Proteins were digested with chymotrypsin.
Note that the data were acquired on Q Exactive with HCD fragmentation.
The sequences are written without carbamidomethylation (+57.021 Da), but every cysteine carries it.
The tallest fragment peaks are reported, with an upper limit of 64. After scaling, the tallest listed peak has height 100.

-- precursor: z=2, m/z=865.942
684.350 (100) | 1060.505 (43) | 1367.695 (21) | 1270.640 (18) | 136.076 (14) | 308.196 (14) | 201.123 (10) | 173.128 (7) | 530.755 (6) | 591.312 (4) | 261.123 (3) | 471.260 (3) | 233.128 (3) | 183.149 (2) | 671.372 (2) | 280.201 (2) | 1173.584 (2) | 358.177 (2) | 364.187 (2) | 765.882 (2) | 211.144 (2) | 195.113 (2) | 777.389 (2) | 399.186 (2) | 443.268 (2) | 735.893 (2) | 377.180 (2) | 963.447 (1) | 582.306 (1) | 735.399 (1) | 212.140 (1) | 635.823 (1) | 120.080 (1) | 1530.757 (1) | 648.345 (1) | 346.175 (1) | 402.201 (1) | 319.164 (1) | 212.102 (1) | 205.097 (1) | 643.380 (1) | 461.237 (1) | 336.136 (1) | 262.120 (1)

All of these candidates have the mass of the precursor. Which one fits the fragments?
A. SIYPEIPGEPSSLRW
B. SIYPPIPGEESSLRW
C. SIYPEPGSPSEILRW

It's B: SIYPPIPGEESSLRW. For the b and y ions, the match counts are 11 for A, 17 for B and 10 for C.

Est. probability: 99%
Fragment matches:
136.076 Imm-Y
173.128 a2
183.149 PI-CO internal
195.113 PP internal
201.123 b2
205.097 y1
211.144 PI internal
233.128 YP-CO internal
261.123 YP internal
308.196 PPI internal
346.175 b3-H2O
358.177 YPP internal
364.187 b3
461.237 b4
471.260 IYPP internal
530.755 y9++
591.312 PPIPGE internal
635.823 y11++
643.380 a6
648.345 y5
671.372 b6
684.350 y12++
765.882 y13++
777.389 y6
963.447 y8
1060.505 y9
1173.584 y10
1270.640 y11
1367.695 y12
1530.757 y13